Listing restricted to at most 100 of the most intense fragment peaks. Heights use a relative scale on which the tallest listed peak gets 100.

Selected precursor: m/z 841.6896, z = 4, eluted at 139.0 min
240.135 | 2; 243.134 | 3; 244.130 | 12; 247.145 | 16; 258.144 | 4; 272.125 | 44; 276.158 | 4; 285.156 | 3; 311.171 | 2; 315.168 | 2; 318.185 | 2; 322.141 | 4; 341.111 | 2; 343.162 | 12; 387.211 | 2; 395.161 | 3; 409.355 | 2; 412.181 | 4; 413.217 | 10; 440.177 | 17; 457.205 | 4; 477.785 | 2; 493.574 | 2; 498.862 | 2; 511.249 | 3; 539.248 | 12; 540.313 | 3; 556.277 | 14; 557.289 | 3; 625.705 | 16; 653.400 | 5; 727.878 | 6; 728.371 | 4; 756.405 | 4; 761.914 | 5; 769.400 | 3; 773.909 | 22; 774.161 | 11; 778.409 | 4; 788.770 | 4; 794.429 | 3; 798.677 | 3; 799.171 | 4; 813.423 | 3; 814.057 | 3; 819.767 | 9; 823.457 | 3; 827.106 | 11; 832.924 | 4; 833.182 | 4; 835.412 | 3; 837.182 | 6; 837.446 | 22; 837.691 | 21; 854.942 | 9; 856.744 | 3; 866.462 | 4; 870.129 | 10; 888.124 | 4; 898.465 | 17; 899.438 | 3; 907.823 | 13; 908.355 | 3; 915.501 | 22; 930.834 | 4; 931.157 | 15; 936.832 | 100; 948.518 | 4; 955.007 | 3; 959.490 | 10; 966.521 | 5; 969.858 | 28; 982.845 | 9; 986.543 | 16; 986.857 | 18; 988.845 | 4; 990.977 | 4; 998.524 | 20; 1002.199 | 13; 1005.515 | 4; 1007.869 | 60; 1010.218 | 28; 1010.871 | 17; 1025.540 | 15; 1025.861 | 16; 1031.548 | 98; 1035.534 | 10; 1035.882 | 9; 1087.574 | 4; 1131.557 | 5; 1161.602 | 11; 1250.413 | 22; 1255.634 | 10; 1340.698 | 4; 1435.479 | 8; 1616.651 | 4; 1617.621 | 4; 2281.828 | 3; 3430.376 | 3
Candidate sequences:
1. DGVANVSIEDRVISLSGEHSIIGRTM[+15.9949]VVHEK [99%]
PTMs: oxidation on M26
Molecular formula: C142H239N43O49S
Error: +1.2 ppm
From protein: Superoxide dismutase [Cu-Zn] (Sod1, P08228)
Species: Mus musculus
Precursor neutral mass: 3362.729 Da
Identified fragments:
m/z 276.158: y2
m/z 413.217: y3
m/z 761.914: y13++
m/z 854.942: y15++
m/z 898.465: y16++
m/z 955.007: y17++
m/z 998.524: y18++
m/z 788.770: y21+++
m/z 827.106: y22+++
m/z 870.129: y23+++
m/z 907.823: y24+++
m/z 936.832: y25+++
m/z 969.858: y26+++
m/z 1007.869: y27+++
m/z 1031.548: y28+++
m/z 773.909: y28++++
m/z 798.677: y29++++
m/z 272.125: b3
m/z 343.162: b4
m/z 457.205: b5
m/z 556.277: b6
m/z 1255.634: b12
m/z 728.371: b14++
m/z 258.144: y2-H2O
m/z 866.462: y16-CH4SO++
m/z 966.521: y18-CH4SO++
m/z 440.177: b5-NH3
m/z 539.248: b6-NH3
m/z 244.130: a3
m/z 315.168: a4
m/z 837.182: prec-H2O++++
m/z 837.446: prec-NH3++++
m/z 243.134: int. IE
m/z 285.156: int. VAN
m/z 774.161: y28++++ isotope
m/z 837.691: prec-NH3++++ isotope

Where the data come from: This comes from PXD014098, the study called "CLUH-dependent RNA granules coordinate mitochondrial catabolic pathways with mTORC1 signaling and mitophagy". The sample was obtained from Mus musculus. Proteins extracted in 4% SDS, acetone precipitated, reduced/alkylated, LysC/trypsin digested, SDB-RPS StageTip desalted; Easy nLC 1000 with 50 cm C18 column, 240 min gradient, Q Exactive Plus DDA top10 HCD; MaxQuant LFQ. Conditions of this sample: material: primary hepatocytes; genotype: liver-specific Cluh knockout. Protein cleavage by trypsin. The method of fragmentation was HCD.